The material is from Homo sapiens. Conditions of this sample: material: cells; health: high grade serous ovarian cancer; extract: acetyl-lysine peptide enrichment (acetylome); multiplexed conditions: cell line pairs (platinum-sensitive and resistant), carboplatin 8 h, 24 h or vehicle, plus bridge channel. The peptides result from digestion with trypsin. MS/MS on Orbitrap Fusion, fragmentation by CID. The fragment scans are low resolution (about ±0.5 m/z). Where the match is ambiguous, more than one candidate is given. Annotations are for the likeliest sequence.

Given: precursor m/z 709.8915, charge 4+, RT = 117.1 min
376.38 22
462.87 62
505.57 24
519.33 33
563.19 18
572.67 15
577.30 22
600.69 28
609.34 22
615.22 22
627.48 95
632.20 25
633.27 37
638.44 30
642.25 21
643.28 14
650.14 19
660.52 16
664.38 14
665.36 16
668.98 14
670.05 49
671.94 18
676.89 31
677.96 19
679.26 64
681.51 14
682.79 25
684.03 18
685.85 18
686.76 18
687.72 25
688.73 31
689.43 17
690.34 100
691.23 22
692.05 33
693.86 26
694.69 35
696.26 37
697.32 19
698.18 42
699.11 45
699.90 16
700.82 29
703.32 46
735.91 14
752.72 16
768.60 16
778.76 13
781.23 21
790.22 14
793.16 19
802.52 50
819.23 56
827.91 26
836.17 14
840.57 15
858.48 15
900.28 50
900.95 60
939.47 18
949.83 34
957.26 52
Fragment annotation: {"y6+": 632.20, "y7+": 703.32, "y8+": 802.52, "y9+": 939.47, "y14++": 768.60, "y15++": 819.23, "y16++": 900.95, "y17++": 957.26, "b3+": 577.30, "b4+": 690.34, "b6++": 462.87, "b7++": 519.33, "b14++": 949.83, "b15+++": 679.26, "y6-NH3+": 615.22, "y12++ or y17+++": 638.44, "b4+ M+1": 691.23}
Proposed sequence: (tmt)-YALLPHLYTLFHQAHVAGETVAR [99%]
Chemical formula: C130[13C]4H203N34[15N]O33
Cleavages seen: 10 of 22
Protein match: Lysosomal alpha-glucosidase (GAA, P10253)
Position in protein: 703-725
Observed mass: 2835.537 Da